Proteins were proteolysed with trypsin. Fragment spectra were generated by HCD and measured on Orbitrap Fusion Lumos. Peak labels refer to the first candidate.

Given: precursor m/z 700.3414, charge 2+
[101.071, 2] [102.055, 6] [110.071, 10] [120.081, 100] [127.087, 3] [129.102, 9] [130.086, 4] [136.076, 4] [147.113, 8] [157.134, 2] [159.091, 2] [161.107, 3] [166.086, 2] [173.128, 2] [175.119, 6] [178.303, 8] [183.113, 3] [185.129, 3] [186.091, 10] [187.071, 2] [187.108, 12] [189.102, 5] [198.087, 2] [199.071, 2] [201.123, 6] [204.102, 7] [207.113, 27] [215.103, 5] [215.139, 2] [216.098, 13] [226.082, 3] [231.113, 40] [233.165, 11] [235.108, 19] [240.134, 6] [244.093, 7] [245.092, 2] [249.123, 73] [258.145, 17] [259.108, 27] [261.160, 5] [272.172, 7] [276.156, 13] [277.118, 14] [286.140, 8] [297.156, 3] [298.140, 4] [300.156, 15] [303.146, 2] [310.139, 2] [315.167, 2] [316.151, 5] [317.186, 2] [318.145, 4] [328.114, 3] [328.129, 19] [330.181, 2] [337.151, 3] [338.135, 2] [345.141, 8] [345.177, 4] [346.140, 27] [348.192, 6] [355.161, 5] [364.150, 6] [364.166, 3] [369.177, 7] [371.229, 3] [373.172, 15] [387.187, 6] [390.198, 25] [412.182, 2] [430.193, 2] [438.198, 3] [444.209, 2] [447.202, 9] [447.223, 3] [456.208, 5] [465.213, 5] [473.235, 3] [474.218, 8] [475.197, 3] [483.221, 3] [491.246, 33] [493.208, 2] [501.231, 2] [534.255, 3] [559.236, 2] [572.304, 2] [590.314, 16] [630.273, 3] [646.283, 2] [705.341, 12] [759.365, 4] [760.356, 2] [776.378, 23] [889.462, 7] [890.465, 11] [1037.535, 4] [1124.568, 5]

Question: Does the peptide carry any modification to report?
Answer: No, none.

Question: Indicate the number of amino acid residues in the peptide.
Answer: 12 residues in total.

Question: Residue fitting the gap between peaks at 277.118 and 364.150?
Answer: Spacing 87.032 -> serine (S), residue mass 87.032.

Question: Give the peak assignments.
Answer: {"a1": 102.055, "imm. F": 120.081, "y1-H2O": 129.102, "y1-NH3": 130.086, "y1": 147.113, "int(IA-CO)": 157.134, "int(VT-CO)": 173.128, "int(VT-H2O)": 183.113, "int(IA)": 185.129, "int(AD)": 187.071, "int(DV-CO)": 187.108, "int(TN-H2O)": 198.087, "int(VT)": 201.123, "int(FS-CO)": 207.113, "int(DV)": 215.103, "int(TN)": 216.098, "int(NE-H2O)": 226.082, "int(FI-CO)": 233.165, "int(FS)": 235.108, "int(NE)": 244.093, "a2": 249.123, "y2-H2O": 258.145, "b2-H2O": 259.108, "int(FI)": 261.160, "y2": 276.156, "b2": 277.118, "int(ADV)": 286.140, "int(VTN-H2O)": 297.156, "int(DVT-H2O)": 298.140, "int(IAD)": 300.156, "int(VTN)": 315.167, "int(DVT)": 316.151, "int(SFI-H2O)": 330.181, "int(TNE)": 345.141, "b3-H2O": 346.140, "int(SFI)": 348.192, "b3": 364.150, "y3-NH3": 373.172, "int(ADVT)": 387.187, "y3": 390.198, "int(DVTN)": 430.193, "int(VTNE)": 444.209, "int(FIAD)": 447.223, "y4-H2O": 473.235, "y4-NH3": 474.218, "y4": 491.246, "b4-H2O": 493.208, "y5-H2O": 572.304, "y5": 590.314, "y6": 705.341, "y7": 776.378, "y8": 889.462}

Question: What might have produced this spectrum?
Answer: EFSFIADVTNEK
Match probability: 0.99
Lower-ranked matches: none

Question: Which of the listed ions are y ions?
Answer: y1, y2, y3, y4, y5, y6, y7 and y8.